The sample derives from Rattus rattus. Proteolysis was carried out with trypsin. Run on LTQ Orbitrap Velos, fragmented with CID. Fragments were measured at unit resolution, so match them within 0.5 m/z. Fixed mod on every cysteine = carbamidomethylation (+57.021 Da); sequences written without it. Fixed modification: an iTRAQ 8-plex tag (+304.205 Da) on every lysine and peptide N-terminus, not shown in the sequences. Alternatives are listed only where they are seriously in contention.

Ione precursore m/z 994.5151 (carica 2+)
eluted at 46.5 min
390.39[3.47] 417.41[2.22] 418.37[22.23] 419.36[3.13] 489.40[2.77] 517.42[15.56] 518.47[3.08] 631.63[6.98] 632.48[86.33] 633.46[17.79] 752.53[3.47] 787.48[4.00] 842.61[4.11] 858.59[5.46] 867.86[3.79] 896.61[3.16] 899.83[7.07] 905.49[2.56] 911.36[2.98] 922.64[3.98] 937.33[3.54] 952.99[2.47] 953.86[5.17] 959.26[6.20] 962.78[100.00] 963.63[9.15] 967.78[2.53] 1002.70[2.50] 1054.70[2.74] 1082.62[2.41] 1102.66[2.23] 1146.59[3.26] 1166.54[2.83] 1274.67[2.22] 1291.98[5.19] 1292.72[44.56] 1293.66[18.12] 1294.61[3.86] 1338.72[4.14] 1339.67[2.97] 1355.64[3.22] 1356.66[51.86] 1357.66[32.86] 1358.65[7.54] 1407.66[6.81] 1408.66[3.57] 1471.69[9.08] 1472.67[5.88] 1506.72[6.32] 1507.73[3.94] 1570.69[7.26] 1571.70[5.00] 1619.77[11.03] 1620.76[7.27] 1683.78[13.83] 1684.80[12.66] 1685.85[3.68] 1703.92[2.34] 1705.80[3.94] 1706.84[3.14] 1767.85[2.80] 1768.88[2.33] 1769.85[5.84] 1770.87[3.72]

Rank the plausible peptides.
LVDPLCSM(+15.99)KEGD 99%

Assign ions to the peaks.
390.39 = a1, 418.37 = b1, 419.36 = b1+i, 489.40 = a2, 517.42 = b2, 518.47 = b2+i, 632.48 = b3, 633.46 = b3+i, 752.53 = y4, 842.61 = b5, 1002.70 = b6, 1146.59 = y7, 1338.72 = y9-H2O, 1356.66 = y9, 1357.66 = y9+i, 1471.69 = y10, 1472.67 = y10+i, 1570.69 = y11, 1571.70 = y11+i

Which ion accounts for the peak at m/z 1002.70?
Ion b6 is the peak at m/z 1002.70: the first 6 residues (LVDPLC), charge 1+.